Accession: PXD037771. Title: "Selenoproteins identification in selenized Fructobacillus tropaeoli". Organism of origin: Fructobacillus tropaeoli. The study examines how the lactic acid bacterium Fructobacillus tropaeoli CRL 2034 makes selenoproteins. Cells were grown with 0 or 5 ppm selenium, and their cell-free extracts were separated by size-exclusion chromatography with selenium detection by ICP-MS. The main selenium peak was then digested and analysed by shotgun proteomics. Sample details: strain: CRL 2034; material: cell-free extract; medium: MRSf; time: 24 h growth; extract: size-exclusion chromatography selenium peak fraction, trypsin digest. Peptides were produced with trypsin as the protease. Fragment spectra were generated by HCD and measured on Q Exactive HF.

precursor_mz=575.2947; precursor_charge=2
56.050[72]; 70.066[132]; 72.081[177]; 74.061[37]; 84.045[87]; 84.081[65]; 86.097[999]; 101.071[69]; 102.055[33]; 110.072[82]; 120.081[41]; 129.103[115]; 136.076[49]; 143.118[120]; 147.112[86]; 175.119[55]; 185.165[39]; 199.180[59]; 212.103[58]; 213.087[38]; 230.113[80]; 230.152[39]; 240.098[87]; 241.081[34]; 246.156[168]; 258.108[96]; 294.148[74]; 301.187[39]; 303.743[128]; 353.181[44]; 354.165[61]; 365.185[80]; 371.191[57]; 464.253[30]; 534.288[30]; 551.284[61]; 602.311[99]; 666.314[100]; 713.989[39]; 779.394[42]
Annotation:
y1 +K: 147.11
y2 +M[+15.9949]: 294.15
y3 +A: 365.19
y4 +V: 464.25
y5 +S: 551.28
y6 +D: 666.31
y7 +I: 779.39
b2 +QE: 258.11
b3 +L: 371.19
y1-H2O: 129.10
y3-CH4SO: 301.19
y6-CH4SO: 602.31
b2-H2O: 240.10
b2-NH3: 241.08
b3-H2O: 353.18
b3-NH3: 354.17
a1: 101.07
a2: 230.11
imm(V): 72.08
imm(E-H2O): 84.05
imm(K-NH3): 84.08
imm(L/I): 86.10
imm(E): 102.06
Peptide matches:
- QELIDSVAM[+15.9949]K 0.99
Modifications: oxidation on M9
Molecular formula: C48H84N12O18S
Monoisotopic mass: 1148.5747 Da
Explained intensity: 69%
Bond coverage: 8 of 9
Protein's organism: Fructobacillus tropaeoli
Observed mass: 1148.575 Da
Residues whose order the peaks leave open: Q1-E2